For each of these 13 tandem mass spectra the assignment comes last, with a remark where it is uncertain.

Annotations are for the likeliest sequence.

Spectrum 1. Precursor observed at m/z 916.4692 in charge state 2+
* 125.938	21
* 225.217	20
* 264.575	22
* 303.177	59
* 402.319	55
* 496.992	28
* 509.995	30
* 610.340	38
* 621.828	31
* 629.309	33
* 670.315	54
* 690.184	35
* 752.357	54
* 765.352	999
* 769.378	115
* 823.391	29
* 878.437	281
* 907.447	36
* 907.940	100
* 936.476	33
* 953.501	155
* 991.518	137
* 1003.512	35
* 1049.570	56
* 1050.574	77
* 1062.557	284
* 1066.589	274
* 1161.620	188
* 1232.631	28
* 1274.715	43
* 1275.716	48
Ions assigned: 303.177 -> y2+ +QR | 765.352 -> y6+ | 878.437 -> y7+ +I | 991.518 -> y8+ +L | 1062.557 -> y9+ +A | 1161.620 -> y10+ +V | 1274.715 -> y11+ +L | 670.315 -> b6+ | 769.378 -> b7+ +V | 953.501 -> b9+ +AL | 1066.589 -> b10+ +I | 752.357 -> b7-NH3+ | 823.391 -> b8-NH3+ | 936.476 -> b9-NH3+ | 1049.570 -> b10-NH3+ | 1050.574 -> b10-NH3+ 13C | 1275.716 -> y11+ 13C
Top hit: GQENQLVALIPYSDQR via the M+1 peak 0.90
Elemental formula: C79H127N23O27

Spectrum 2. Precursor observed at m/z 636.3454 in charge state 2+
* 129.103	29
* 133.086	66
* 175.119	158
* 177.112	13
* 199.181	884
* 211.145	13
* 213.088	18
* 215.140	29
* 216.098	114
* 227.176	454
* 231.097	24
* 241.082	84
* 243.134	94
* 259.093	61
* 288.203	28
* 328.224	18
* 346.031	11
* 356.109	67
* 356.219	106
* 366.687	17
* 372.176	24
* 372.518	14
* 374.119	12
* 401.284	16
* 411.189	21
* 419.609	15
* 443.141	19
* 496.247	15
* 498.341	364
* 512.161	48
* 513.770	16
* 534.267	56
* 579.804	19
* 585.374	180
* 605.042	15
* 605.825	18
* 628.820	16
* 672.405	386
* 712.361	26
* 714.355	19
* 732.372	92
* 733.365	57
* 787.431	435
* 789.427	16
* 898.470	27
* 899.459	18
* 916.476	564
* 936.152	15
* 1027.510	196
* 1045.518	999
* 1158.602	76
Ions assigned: 175.119 -> y1+ +R | 288.203 -> y2+ +L | 401.284 -> y3+ +L | 498.341 -> y4+ +P | 585.374 -> y5+ +S | 672.405 -> y6+ +S | 787.431 -> y7+ +D | 916.476 -> y8+ +E | 1045.518 -> y9+ +Q(+0.98) | 1158.602 -> y10+ +L | 579.804 -> y10++ | 227.176 -> b2+ +LL | 356.219 -> b3+ +Q(+0.98) | 898.470 -> y8-H2O+ | 1027.510 -> y9-H2O+ | 199.181 -> a2+ | 328.224 -> a3+ | 211.145 -> int(PL) | 215.140 -> int(LQ(+0.98)-CO) | 231.097 -> int(Q(+0.98)E-CO) | 241.082 -> int(Q(+0.98)E-H2O) | 243.134 -> int(LQ(+0.98)) | 259.093 -> int(Q(+0.98)E) | 356.109 -> int(Q(+0.98)ED-H2O) | 372.176 -> int(LQ(+0.98)E) | 374.119 -> int(Q(+0.98)ED)
Top hit: LLQ(+0.98)EDSSPLLR 0.99
Elemental formula: C55H94N14O20

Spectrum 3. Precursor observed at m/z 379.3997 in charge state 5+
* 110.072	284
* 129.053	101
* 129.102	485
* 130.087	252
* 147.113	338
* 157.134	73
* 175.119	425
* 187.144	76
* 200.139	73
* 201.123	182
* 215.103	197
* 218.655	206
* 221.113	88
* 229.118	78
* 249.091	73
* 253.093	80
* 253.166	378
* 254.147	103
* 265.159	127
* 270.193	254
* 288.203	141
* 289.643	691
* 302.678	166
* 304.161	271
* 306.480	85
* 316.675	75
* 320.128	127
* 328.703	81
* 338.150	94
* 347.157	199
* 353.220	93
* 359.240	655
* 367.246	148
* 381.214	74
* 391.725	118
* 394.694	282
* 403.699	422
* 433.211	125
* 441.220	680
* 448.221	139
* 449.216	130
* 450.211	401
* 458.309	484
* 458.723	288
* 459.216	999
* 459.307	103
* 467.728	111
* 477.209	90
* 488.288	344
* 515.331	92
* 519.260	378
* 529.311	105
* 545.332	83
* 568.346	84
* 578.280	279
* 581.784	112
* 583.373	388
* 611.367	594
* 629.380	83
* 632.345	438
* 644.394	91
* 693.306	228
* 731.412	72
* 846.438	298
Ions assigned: 175.119 -> y1+ +R | 304.161 -> y2+ +E | 441.220 -> y3+ +H | 221.113 -> y3++ | 578.280 -> y4+ +H | 289.643 -> y4++ | 693.306 -> y5+ +D | 347.157 -> y5++ | 403.699 -> y6++ +L | 467.728 -> y7++ +Q | 581.784 -> y9++ +DI | 200.139 -> b2+ +AK | 448.221 -> b4+ +TM(+15.99) | 519.260 -> b5+ +A | 632.345 -> b6+ +L | 316.675 -> b6++ | 731.412 -> b7+ +V | 846.438 -> b8+ +D | 338.150 -> y5-H2O++ | 394.694 -> y6-H2O++ | 458.723 -> y7-H2O++ | 459.216 -> y7-NH3++ | 568.346 -> b6-CH4SO+ | 201.123 -> int(DI-CO) | 215.103 -> int(VD) | 229.118 -> int(DI) | 249.091 -> int(TM(+15.99)) | 253.093 -> int(DH) | 320.128 -> int(TM(+15.99)A) | 433.211 -> int(TM(+15.99)AL) | 110.072 -> H immonium
Top hit: AKTM(+15.99)ALVDIQLDHHER 0.99
Elemental formula: C80H133N25O26S

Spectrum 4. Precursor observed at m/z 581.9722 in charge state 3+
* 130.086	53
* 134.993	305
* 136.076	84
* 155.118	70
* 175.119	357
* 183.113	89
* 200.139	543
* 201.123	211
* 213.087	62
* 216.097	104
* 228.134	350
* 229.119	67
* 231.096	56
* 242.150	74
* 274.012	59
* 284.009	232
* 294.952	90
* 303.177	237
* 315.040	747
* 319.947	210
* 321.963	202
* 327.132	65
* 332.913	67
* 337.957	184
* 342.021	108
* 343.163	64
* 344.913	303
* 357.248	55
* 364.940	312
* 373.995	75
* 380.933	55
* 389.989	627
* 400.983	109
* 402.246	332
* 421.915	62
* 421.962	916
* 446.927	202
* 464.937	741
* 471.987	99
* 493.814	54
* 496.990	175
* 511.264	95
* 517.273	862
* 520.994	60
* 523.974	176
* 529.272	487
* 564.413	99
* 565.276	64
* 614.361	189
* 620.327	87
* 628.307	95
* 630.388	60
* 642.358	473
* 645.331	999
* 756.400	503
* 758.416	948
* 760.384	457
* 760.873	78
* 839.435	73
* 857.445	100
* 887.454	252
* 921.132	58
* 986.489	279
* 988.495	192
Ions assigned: 175.119 -> y1+ +R | 303.177 -> y2+ +Q | 402.246 -> y3+ +V | 517.273 -> y4+ +D | 645.331 -> y5+ +Q | 758.416 -> y6+ +L | 887.454 -> y7+ +E | 529.272 -> b5+ | 642.358 -> b6+ +I | 756.400 -> b7+ +N | 857.445 -> b8+ +T | 986.489 -> b9+ +E | 628.307 -> y5-NH3+ | 511.264 -> b5-H2O+ | 839.435 -> b8-H2O+ | 614.361 -> a6+ | 183.113 -> int(SI-H2O) | 200.139 -> int(IN-CO) | 201.123 -> int(SI) | 213.087 -> int(TE-H2O) | 216.097 -> int(NT) | 228.134 -> int(IN) | 229.119 -> int(N(+0.98)L) | 231.096 -> int(TE) | 242.150 -> int(LQ) | 343.163 -> int(QDV)
Top hit: RN(+0.98)LGSINTELQDVQR 0.99
Elemental formula: C71H122N24O27

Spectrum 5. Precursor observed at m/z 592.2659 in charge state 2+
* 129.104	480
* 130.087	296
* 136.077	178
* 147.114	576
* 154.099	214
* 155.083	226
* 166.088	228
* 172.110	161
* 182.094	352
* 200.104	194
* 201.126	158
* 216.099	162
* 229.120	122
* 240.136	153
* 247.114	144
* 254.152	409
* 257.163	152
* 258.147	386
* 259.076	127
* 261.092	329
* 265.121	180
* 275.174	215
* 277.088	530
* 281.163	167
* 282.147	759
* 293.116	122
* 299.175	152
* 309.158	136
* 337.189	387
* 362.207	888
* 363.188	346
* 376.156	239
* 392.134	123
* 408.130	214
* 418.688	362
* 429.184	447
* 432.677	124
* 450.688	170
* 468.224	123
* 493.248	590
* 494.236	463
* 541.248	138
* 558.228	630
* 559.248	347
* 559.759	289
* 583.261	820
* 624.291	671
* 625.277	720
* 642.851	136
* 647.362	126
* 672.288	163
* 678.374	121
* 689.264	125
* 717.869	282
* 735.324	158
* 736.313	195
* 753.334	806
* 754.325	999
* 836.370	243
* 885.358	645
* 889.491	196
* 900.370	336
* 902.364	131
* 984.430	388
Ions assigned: 147.114 -> y1+ +K | 363.188 -> y3+ +SQ(+0.98) | 494.236 -> y4+ +M | 625.277 -> y5+ +M | 754.325 -> y6+ +E | 885.358 -> y7+ +M | 984.430 -> y8+ +V | 200.104 -> b2+ +QA | 299.175 -> b3+ +V | 559.248 -> b5+ +ME | 129.104 -> y1-H2O+ | 130.087 -> y1-NH3+ | 258.147 -> y2-H2O+ | 736.313 -> y6-H2O+ | 182.094 -> b2-H2O+ | 281.163 -> b3-H2O+ | 282.147 -> b3-NH3+ | 541.248 -> b5-H2O+ | 672.288 -> b6-H2O+ | 172.110 -> a2+ | 583.261 -> p-H2O++ | 392.134 -> int(MEM)
Top hit: QAVMEMMSQ(+0.98)K 0.90; or QAVMEMMSQK via the M+1 peak 0.05
The 1 Da shift has two readings: isotope or deamidation.
Elemental formula: C47H82N12O17S3

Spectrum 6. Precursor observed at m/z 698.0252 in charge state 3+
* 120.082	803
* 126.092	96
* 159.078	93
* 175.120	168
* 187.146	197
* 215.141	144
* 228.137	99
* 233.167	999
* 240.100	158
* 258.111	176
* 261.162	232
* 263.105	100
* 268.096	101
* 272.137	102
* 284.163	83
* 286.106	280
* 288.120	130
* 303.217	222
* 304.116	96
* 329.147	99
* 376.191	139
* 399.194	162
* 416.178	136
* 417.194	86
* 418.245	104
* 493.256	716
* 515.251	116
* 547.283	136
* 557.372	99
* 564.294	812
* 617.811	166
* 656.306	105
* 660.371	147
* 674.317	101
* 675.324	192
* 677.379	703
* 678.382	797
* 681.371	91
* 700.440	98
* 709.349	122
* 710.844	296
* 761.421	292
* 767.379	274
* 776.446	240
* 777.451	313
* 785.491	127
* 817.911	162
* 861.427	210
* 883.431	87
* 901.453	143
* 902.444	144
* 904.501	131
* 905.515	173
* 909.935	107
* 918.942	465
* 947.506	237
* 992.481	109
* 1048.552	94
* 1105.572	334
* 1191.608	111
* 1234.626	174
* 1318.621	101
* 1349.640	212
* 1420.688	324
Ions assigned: 175.120 -> y1+ +R | 493.256 -> y4+ +GFN | 564.294 -> y5+ +A | 677.379 -> y6+ +I | 776.446 -> y7+ +V | 904.501 -> y8+ +Q | 1191.608 -> y11+ +SAE | 681.371 -> y13++ +AV | 674.317 -> b8+ | 901.453 -> b11+ +GAV | 902.444 -> b20++ | 272.137 -> y2-NH3+ | 656.306 -> b8-H2O+ | 329.147 -> b8-NH3++ | 883.431 -> b11-H2O+ | 228.137 -> int(GAV) | 288.120 -> int(SAE) | 416.178 -> int(SAEQ) | 120.082 -> F immonium
Top hit: (+42.01)-SSGSGAGKGAVSAEQVIAGFNR 0.85
Elemental formula: C87H142N28O32

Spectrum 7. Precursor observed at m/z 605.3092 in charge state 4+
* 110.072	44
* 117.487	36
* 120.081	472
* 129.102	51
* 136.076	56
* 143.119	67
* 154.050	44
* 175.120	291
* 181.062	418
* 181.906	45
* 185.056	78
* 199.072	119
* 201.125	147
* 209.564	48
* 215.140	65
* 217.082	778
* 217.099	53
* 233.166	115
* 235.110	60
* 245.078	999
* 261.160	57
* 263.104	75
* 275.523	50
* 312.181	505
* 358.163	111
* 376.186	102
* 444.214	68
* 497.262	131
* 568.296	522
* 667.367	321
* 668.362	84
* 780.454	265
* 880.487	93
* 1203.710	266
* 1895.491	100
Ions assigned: 175.120 -> y1+ +R | 312.181 -> y2+ +H | 497.262 -> y4+ +AN | 568.296 -> y5+ +A | 667.367 -> y6+ +V | 780.454 -> y7+ +L | 1203.710 -> y11+ | 245.078 -> b2+ +DE | 358.163 -> b3+ +L | 217.082 -> a2+ | 233.166 -> int(LF-CO) | 235.110 -> int(FD-CO) | 261.160 -> int(LF) | 263.104 -> int(FD) | 110.072 -> H immonium | 120.081 -> F immonium
Top hit: DELFDLEESHPQVVLVAANHR 0.90
Elemental formula: C106H164N30O35

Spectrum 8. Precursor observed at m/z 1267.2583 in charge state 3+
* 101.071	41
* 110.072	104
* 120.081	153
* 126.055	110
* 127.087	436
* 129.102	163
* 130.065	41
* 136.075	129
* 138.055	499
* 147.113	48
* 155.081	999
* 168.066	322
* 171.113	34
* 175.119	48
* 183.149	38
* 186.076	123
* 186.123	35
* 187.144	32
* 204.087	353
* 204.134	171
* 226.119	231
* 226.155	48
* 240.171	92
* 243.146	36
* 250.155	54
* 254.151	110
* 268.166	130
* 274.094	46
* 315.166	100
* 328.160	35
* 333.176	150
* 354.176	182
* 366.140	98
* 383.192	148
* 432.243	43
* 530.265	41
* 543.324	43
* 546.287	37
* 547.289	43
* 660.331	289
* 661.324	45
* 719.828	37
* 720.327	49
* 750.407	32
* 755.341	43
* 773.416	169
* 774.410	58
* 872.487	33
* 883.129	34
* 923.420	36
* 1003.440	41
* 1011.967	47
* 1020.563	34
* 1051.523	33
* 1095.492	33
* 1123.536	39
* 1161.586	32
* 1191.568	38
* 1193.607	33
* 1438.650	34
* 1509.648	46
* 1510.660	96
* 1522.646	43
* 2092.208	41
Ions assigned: 147.113 -> y1+ +K | 204.134 -> y2+ +G | 333.176 -> y3+ +E | 432.243 -> y4+ +V | 546.287 -> y5+ +N | 660.331 -> y6+ +N | 773.416 -> y7+ +I | 872.487 -> y8+ +V | 1011.967 -> y18++ | 155.081 -> b2+ +GP | 268.166 -> b3+ +L | 129.102 -> y1-H2O+ | 186.123 -> y2-H2O+ | 315.166 -> y3-H2O+ | 250.155 -> b3-H2O+ | 127.087 -> a2+ | 240.171 -> a3+ | 226.119 -> int(PQ) | 254.151 -> int(PGV) | 328.160 -> int(NNV) | 354.176 -> int(PQQ) | 383.192 -> int(PGVE) | 101.071 -> Q immonium | 110.072 -> H immonium | 120.081 -> F immonium | 547.289 -> y5+ 13C
Top hit: GPLPGVEFVLEHDGEEAPQQFSEDGDFVINNVEGK via the M+1 peak 0.70; or GPLPGVEFVLEHDGEEAPQQ(+0.98)FSEDGDFVINNVEGK 0.10; or GPLPGVEFVLEHDGEEAPQ(+0.98)QFSEDGDFVINNVEGK 0.10

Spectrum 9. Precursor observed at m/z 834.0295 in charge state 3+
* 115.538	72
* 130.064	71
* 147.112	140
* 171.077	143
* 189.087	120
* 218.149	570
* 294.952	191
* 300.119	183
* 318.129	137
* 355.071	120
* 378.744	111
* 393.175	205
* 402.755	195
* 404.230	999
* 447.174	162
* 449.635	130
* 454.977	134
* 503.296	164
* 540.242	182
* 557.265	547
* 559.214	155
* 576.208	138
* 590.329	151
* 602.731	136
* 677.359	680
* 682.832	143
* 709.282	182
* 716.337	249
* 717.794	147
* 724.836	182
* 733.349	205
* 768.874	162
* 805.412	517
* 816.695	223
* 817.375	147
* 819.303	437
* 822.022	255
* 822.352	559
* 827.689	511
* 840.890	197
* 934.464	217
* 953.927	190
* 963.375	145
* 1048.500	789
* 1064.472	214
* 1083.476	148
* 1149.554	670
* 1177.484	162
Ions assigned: 147.112 -> y1+ +K | 218.149 -> y2+ +A | 404.230 -> y3+ +W | 503.296 -> y4+ +V | 590.329 -> y5+ +S | 677.359 -> y6+ +S | 805.412 -> y7+ +Q | 934.464 -> y8+ +E | 1048.500 -> y9+ +N | 1149.554 -> y10+ +T | 682.832 -> y12++ +SQ | 733.349 -> y13++ +T | 768.874 -> y14++ +A | 840.890 -> y16++ +GS | 189.087 -> b2+ +ST | 318.129 -> b3+ +E | 447.174 -> b4+ +E | 576.208 -> b5+ +E | 819.303 -> b7+ +DQ | 724.836 -> y13-NH3++ | 953.927 -> y18-NH3++ | 171.077 -> b2-H2O+ | 300.119 -> b3-H2O+ | 827.689 -> p-H2O+++
Top hit: STEEEDQGSATSQTNEQSSVWAK via the M+1 peak 0.90
Elemental formula: C100H155N29O46

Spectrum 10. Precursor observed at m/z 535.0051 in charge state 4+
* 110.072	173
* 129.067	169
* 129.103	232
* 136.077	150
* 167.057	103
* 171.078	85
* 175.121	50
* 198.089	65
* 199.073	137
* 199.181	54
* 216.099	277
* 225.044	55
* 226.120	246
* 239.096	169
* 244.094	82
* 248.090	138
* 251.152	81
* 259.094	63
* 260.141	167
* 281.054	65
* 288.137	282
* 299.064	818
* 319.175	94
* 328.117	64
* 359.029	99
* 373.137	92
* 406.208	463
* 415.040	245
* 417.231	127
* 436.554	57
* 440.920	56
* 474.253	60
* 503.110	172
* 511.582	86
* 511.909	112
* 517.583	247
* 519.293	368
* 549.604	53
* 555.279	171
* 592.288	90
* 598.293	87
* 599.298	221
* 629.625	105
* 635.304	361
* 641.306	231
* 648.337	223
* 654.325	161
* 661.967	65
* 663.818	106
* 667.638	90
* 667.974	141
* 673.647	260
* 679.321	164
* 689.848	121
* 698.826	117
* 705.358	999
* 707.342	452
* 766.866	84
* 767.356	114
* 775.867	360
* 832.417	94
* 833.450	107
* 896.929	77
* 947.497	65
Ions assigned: 175.121 -> y1+ +R | 319.175 -> y3+ +SG | 406.208 -> y4+ +S | 519.293 -> y5+ +I | 648.337 -> y6+ +E | 705.358 -> y7+ +G | 833.450 -> y8+ +K | 417.231 -> y8++ | 947.497 -> y9+ +N | 474.253 -> y9++ | 599.298 -> y11++ +SY | 663.818 -> y12++ +E | 707.342 -> y13++ +S | 775.867 -> y14++ +H | 517.583 -> y14+++ | 832.417 -> y15++ +I | 555.279 -> y15+++ | 896.929 -> y16++ +E | 598.293 -> y16+++ | 641.306 -> y17+++ +E | 679.321 -> y18+++ +N | 216.099 -> b2+ +TN | 698.826 -> y13-NH3++ | 766.866 -> y14-H2O++ | 767.356 -> y14-NH3++ | 198.089 -> b2-H2O+ | 199.073 -> b2-NH3+ | 328.117 -> b3-NH3+ | 244.094 -> int(NE) | 251.152 -> int(IH) | 259.094 -> int(EE) | 373.137 -> int(NEE) | 110.072 -> H immonium | 136.077 -> Y immonium
Top hit: TNEEIHSESYNKGEISSGR 0.99
Elemental formula: C87H137N27O36

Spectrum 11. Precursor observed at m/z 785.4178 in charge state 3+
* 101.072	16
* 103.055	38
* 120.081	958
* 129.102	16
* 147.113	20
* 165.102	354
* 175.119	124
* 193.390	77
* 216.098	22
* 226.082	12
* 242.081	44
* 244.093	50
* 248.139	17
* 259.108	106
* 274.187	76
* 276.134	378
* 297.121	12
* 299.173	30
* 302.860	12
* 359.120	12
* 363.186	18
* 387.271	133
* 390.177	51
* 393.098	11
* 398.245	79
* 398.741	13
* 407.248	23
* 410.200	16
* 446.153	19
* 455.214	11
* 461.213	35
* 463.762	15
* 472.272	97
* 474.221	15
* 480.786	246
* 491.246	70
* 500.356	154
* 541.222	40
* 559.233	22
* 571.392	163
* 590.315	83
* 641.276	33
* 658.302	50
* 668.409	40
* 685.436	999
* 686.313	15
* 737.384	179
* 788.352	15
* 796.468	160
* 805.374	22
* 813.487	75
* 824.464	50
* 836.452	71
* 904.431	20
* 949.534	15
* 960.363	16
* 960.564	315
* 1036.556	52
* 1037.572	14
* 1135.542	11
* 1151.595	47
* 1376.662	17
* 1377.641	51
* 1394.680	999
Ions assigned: 147.113 -> y1+ +K | 363.186 -> y3+ +TD | 491.246 -> y4+ +Q | 590.315 -> y5+ +V | 737.384 -> y6+ +F | 836.452 -> y7+ +V | 949.534 -> y8+ +L | 1151.595 -> y10+ +DS | 1394.680 -> y12+ +NE | 960.564 -> b8+ | 480.786 -> b8++ | 129.102 -> y1-H2O+ | 474.221 -> y4-NH3+ | 1376.662 -> y12-H2O+ | 1377.641 -> y12-NH3+ | 472.272 -> b8-NH3++ | 216.098 -> int(NE-CO) | 226.082 -> int(NE-H2O) | 244.093 -> int(NE) | 359.120 -> int(NED) | 446.153 -> int(NEDS) | 101.072 -> Q immonium | 120.081 -> F immonium
Top hit: KRTTVM(+15.99)VKNEDSLVFVQTDK 0.98
Elemental formula: C101H172N28O34S

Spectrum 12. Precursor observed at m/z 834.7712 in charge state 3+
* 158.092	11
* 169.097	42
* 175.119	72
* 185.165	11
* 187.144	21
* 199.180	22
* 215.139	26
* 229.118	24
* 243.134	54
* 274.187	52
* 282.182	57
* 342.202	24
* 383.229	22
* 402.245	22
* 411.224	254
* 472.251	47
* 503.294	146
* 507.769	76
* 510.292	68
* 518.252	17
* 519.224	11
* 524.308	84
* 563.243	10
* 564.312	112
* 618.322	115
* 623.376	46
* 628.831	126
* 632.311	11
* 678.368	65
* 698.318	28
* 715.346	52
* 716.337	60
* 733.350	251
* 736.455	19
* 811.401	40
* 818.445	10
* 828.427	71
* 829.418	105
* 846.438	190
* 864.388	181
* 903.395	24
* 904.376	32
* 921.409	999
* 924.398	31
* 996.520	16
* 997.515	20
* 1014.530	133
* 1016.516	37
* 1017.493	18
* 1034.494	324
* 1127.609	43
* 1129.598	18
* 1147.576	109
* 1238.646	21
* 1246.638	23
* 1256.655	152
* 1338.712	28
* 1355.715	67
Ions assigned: 175.119 -> y1+ +R | 274.187 -> y2+ +V | 402.245 -> y3+ +Q | 503.294 -> y4+ +T | 618.322 -> y5+ +D | 864.388 -> y7+ +MD | 921.409 -> y8+ +G | 1034.494 -> y9+ +L | 1147.576 -> y10+ +I | 1246.638 -> y11+ +V | 215.139 -> b2+ +TL | 563.243 -> b5+ +SNM(+15.99) | 733.350 -> b7+ +GI | 846.438 -> b8+ +L | 1014.530 -> b10+ +PA | 1127.609 -> b11+ +L | 1256.655 -> b12+ +E | 1355.715 -> b13+ +V | 158.092 -> y1-NH3+ | 903.395 -> y8-H2O+ | 904.376 -> y8-NH3+ | 715.346 -> b7-H2O+ | 716.337 -> b7-NH3+ | 828.427 -> b8-H2O+ | 829.418 -> b8-NH3+ | 996.520 -> b10-H2O+ | 997.515 -> b10-NH3+ | 1238.646 -> b12-H2O+ | 1338.712 -> b13-NH3+ | 187.144 -> a2+ | 818.445 -> a8+ | 169.097 -> int(PA) | 229.118 -> int(EV) | 243.134 -> int(LE) | 282.182 -> int(LPA) | 342.202 -> int(LEV) | 411.224 -> int(PALE) | 510.292 -> int(PALEV) | 623.376 -> int(PALEVI)
Top hit: TLSNM(+15.99)GILPALEVILGMDDTQVR 0.99
Elemental formula: C107H184N28O36S2

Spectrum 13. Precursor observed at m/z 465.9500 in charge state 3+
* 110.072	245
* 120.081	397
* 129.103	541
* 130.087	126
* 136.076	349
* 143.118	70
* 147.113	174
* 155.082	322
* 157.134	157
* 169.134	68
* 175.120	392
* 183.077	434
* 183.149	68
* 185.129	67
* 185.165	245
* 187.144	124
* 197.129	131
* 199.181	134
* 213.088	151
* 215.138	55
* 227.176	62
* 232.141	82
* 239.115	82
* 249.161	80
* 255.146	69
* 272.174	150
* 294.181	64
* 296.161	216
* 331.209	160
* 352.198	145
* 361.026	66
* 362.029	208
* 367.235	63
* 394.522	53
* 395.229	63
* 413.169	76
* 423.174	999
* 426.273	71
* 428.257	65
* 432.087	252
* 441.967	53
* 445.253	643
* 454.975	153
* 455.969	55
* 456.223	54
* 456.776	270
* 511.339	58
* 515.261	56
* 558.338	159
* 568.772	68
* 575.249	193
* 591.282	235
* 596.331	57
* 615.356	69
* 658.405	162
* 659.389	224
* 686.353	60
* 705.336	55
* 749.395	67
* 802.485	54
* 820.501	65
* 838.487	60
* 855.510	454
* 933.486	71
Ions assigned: 175.120 -> y1+ +R | 232.141 -> y2+ +G | 331.209 -> y3+ +V | 445.253 -> y4+ +N | 558.338 -> y5+ +I | 659.389 -> y6+ +T | 855.510 -> y8+ +PV | 428.257 -> y8++ | 183.077 -> b2-H2O+ | 296.161 -> b3-H2O+ | 395.229 -> b4-H2O+ | 820.501 -> b8-H2O+ | 426.273 -> int(KPVT)
Top hit: (+42.01)-SALVKPVTINVGR 0.99
Elemental formula: C62H110N18O18

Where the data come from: The specimen is from Homo sapiens. Protein digestion was performed with trypsin. Fragmentation used: HCD.